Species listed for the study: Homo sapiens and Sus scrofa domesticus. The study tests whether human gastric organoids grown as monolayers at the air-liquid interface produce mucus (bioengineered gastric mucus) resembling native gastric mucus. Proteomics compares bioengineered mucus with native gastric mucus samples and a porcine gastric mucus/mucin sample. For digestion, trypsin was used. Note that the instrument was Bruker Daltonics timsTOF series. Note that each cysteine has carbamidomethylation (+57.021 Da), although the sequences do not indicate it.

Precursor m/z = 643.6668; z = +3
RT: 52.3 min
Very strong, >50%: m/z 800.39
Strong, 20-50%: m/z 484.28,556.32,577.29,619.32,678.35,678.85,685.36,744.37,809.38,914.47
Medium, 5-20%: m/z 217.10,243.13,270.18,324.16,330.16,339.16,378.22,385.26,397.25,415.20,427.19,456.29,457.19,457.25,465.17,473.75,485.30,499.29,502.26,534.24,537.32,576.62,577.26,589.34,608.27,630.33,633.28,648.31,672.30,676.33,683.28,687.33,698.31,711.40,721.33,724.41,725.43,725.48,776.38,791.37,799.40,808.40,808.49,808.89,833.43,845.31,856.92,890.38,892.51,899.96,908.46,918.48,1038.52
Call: VVAVGYINEAIDEGNPLR
Certainty: probable, 90%
Explained intensity: 22%; Bonds covered: 8 of 17; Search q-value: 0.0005; From protein: Ras GTPase-activating-like protein IQGAP2 (IQGAP2, Q13576)
Fragment annotation: 270.18 is b3, 385.26 is y3, 457.25 is y8++, 499.29 is y4, 556.32 is y5, 589.34 is b6, 685.36 is y6, 800.39 is y7, 856.92 is y16-H2O++